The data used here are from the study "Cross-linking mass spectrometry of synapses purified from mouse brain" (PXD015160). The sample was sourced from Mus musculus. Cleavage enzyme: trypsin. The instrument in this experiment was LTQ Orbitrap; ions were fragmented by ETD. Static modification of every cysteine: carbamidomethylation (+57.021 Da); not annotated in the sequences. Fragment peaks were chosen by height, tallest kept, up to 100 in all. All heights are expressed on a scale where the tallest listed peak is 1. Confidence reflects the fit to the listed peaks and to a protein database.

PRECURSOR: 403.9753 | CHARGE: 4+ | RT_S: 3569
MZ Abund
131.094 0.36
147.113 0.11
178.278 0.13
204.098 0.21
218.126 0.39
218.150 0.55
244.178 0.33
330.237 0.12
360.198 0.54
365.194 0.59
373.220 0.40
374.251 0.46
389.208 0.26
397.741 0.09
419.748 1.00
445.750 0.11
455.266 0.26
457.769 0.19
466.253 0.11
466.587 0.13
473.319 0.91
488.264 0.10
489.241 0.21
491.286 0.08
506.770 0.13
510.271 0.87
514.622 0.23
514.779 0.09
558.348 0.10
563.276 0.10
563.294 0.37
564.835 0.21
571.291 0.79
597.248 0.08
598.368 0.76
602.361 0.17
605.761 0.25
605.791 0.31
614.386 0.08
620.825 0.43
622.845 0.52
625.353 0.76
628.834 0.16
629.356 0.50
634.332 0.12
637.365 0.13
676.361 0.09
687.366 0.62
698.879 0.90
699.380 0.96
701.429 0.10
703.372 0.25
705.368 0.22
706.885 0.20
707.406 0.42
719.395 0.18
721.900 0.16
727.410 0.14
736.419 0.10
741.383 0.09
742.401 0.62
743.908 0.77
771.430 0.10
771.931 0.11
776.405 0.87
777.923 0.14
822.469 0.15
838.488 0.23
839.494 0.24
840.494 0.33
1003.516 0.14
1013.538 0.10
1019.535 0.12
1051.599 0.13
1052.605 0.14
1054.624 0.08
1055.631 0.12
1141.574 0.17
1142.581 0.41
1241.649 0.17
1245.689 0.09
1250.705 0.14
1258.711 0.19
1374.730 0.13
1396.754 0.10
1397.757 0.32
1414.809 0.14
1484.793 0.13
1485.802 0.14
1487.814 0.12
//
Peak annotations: [(147.11, "y1"), (131.09, "z1"), (218.13, "z2"), (365.19, "z3"), (563.29, "z5"), (634.33, "z6"), (705.37, "z7"), (776.41, "z8"), (506.77, "z10^2"), (1141.57, "z11"), (571.29, "z11^2"), (620.83, "z12^2"), (218.15, "c2"), (374.25, "c3"), (473.32, "c4"), (602.36, "c5"), (701.43, "c6"), (838.49, "c7"), (419.75, "c7^2"), (455.27, "c8^2"), (1051.60, "c10"), (625.35, "c12^2"), (742.40, "c14^2"), (1013.54, "z10+H"), (1142.58, "z11+H"), (1241.65, "z12+H"), (1397.76, "z13+H"), (1484.79, "z14+H"), (839.49, "c7 M+1"), (1052.61, "c10 M+1"), (1485.80, "z14+H M+1")]
ID: ISRVEVHAAATPFSK
Match confidence: near certain, 99%
Share of listed intensity explained: 44% | Bond coverage: 12 of 14 | Organism: Mus musculus | Precursor neutral mass: 1611.872 Da | Residues the ladder does not order: I1-S2, T11-P12